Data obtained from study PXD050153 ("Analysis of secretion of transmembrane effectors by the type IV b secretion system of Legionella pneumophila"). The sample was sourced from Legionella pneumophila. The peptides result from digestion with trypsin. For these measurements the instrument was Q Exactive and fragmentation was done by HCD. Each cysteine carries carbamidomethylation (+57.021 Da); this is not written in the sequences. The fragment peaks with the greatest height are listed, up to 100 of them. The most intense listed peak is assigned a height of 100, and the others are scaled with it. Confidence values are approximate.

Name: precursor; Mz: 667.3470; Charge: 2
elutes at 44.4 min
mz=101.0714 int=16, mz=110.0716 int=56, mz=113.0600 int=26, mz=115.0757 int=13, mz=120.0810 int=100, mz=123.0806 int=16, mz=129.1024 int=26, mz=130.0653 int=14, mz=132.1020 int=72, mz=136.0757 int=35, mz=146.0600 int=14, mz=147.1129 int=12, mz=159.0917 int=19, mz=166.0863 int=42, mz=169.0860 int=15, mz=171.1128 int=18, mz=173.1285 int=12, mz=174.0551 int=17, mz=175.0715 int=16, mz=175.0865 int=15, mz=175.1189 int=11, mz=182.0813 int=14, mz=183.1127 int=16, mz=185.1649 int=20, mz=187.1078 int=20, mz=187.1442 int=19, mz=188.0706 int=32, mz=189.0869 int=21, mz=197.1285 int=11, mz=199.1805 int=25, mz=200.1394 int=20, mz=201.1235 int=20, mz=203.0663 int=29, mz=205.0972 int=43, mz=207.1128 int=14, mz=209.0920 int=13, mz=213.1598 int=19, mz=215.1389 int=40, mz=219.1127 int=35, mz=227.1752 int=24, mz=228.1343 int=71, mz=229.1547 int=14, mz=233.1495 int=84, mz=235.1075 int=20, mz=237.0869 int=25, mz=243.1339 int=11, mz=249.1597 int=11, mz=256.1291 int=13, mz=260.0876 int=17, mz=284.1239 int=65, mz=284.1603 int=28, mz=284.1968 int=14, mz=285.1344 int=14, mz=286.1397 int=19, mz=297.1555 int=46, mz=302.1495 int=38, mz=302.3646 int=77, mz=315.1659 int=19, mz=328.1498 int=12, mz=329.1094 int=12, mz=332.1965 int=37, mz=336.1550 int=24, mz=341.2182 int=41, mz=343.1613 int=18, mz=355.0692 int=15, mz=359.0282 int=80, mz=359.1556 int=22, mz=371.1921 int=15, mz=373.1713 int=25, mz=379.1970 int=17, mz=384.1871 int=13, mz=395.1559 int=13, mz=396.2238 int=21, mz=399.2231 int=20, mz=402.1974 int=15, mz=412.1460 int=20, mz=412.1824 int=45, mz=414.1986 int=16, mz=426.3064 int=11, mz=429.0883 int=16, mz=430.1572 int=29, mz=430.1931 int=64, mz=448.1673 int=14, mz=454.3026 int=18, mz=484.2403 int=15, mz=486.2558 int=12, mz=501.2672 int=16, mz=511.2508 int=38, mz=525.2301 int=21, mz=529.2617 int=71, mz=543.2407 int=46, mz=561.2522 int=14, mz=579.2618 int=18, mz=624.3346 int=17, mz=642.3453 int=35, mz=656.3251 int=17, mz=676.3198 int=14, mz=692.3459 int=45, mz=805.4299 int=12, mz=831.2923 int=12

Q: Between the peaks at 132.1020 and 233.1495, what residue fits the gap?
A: A residue mass of 101.0477, that of threonine (T), matches the observed gap of 101.0475.

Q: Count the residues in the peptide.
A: Residues: 14.

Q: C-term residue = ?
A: Leucine or isoleucine, L/I.

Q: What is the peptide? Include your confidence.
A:
1. DSVGAVILGDSSTL: 99%

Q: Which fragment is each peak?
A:
132.1020: y_1
175.0715: a_2
203.0663: b_2
215.1389: y_2-H2O
228.1343: int(VGA)
233.1495: y_2
260.0876: int(GDS)
284.1239: b_3-H2O
284.1968: int(AVI)
286.1397: int(LGD)
315.1659: int(SVGA)
341.2182: int(GAVI)
359.1556: b_4
373.1713: int(LGDS)
399.2231: int(ILGD)
402.1974: a_5
412.1824: b_5-H2O
430.1931: b_5
501.2672: a_6
511.2508: b_6-H2O
529.2617: b_6
561.2522: y_6-H2O
579.2618: y_6
624.3346: b_7-H2O
642.3453: b_7
692.3459: y_7
805.4299: y_8

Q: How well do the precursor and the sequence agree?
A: Computed m/z 667.3459, giving +1.6 ppm error.

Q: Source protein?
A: ATP synthase subunit alpha 2 (atpA2, Q5ZR99), residues 73 to 86.

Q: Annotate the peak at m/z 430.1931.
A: The peak at m/z 430.1931 is assigned to b_5, which represents the first 5 residues (DSVGA), charge 1+.